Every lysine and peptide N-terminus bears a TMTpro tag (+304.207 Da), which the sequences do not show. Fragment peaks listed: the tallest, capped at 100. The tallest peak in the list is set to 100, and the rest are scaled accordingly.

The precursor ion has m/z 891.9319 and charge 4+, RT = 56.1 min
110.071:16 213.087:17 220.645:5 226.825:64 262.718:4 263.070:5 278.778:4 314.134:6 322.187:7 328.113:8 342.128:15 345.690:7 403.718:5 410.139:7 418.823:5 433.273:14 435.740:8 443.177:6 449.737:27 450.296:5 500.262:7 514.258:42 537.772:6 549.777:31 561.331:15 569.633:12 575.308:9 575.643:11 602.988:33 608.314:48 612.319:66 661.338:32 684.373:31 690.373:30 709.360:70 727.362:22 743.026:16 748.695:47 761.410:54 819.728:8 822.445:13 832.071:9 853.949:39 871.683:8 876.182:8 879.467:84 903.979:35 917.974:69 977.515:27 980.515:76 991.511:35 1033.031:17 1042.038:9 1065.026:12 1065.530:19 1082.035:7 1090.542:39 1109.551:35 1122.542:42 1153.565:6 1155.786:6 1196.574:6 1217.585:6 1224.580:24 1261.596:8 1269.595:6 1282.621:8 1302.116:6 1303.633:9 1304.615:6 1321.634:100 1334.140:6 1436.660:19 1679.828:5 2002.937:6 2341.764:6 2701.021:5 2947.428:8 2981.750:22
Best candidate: GAQEAHEAIRPAGNQFM(+15.99)DPDETGLTGTQFR [99%]
Modifications: oxidation on M17
Chemical formula: C145[13C]7H235N43[15N]2O52S
Calculated mass: 3563.7024 Da
Precursor mass error: -1.1 ppm
Cleavages seen: 21 of 29
Protein's organism: Bdellovibrio bacteriovorus
Neutral mass: 3563.698 Da
Residues the ladder does not order: G1-A2, I9-R10, P11-N14, G26-Q28, F29-R30
What each peak is: 322.187: y2, 608.314: y5, 709.360: y6, 822.445: y7, 879.467: y8, 980.515: y9, 1109.551: y10, 1224.580: y11, 1321.634: y12, 1436.660: y13, 1269.595: y23(2+), 433.273: b2, 561.331: b3, 690.373: b4, 761.410: b5, 449.737: b6(2+), 514.258: b7(2+), 549.777: b8(2+), 684.373: b10(2+), 853.949: b14(2+), 569.633: b14(3+), 917.974: b15(2+), 612.319: b15(3+), 991.511: b16(2+), 661.338: b16(3+), 1065.026: b17(2+), 1122.542: b18(2+), 748.695: b18(3+), 1303.633: y12-18, 1304.615: y12-17, 213.087: internal-DP, 263.070: internal-M(+15.99)D, 328.113: internal-DPD, 342.128: internal-PDE, 410.139: internal-FM(+15.99)D, 443.177: internal-PDET, 110.071: imm H, 1065.530: b17(2+) 13C

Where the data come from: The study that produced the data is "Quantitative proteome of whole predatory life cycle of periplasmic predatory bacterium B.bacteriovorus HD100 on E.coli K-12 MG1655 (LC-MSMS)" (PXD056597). The sample material stems from Bdellovibrio bacteriovorus HD100. The study measures the proteome of the predatory bacterium Bdellovibrio bacteriovorus HD100 across its whole predatory life cycle on Escherichia coli K-12 MG1655 prey, sampling from 15 min to 7 h after mixing, plus attack-phase predator and prey-only controls. Each biological replicate (five in total) was TMTpro 18-plex labelled with a pooled reference, then fractionated at high pH before LC-MS/MS. Sample conditions: strain: HD100 and K-12 MG1655; material: cell pellet; genotype: wild type; medium: Ca/HEPES buffer. Digestion of the proteins employed trypsin. Instrument for these spectra: Orbitrap Fusion Lumos.